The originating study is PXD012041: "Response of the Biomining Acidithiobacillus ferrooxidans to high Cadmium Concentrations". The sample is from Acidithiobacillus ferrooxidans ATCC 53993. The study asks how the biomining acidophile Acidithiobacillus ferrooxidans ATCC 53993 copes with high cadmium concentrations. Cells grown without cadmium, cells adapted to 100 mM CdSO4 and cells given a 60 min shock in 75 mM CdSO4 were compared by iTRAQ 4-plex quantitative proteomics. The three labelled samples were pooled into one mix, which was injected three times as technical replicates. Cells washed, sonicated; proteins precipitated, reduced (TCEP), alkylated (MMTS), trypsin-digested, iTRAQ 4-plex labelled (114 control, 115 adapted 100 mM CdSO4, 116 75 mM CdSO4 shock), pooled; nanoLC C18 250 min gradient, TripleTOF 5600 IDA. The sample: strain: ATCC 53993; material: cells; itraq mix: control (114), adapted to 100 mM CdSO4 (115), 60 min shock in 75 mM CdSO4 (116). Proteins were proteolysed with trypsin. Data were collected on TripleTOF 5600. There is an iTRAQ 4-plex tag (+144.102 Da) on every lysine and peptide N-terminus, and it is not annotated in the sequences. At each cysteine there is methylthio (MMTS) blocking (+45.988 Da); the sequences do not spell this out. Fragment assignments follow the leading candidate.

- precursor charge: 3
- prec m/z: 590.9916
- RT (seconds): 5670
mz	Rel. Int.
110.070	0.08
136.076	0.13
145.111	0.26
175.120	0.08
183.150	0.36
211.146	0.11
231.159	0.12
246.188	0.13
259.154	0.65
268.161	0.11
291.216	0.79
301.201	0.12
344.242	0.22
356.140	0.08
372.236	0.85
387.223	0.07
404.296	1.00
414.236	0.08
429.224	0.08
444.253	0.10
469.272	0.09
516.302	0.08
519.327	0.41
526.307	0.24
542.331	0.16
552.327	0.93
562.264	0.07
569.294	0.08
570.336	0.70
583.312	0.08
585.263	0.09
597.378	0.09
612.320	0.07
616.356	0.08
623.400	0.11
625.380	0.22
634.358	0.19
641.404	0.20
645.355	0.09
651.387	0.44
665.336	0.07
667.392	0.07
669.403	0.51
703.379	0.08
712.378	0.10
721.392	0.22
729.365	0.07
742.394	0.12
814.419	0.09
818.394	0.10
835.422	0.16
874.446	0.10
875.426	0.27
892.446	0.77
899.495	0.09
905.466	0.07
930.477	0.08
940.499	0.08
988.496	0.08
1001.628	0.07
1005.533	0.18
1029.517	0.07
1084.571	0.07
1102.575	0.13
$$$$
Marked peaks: 291.216 -> y1 +K, 404.296 -> y2 +L, 519.327 -> y3 +D, 634.358 -> y4 +D, 721.392 -> y5 +S, 835.422 -> y6 +N, 892.446 -> y7 +G, 1005.533 -> y8 +I, 1102.575 -> y9 +P, 259.154 -> b1 +N, 372.236 -> b2 +L, 570.336 -> b4 +PT, 669.403 -> b5 +V, 703.379 -> y5-H2O, 818.394 -> y6-NH3, 874.446 -> y7-H2O, 875.426 -> y7-NH3, 988.496 -> y8-NH3, 1084.571 -> y9-H2O, 552.327 -> b4-H2O, 651.387 -> b5-H2O, 231.159 -> a1, 344.242 -> a2, 183.150 -> internal-LP-CO, 211.146 -> internal-LP
Top candidate: NLPTVPIGNSDDLK
Estimated confidence: secure, 99%
Modifications: only the fixed ones | Formula: C72[13C]6H131N19[15N]2O25 | Precursor error: -13.4 ppm | Share of listed intensity explained: 70% | Bonds covered: 12 of 13 | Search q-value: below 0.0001 | Protein's organism: Acidithiobacillus ferrooxidans | Observed mass: 1769.953 Da | Order taken from the database: P3-T4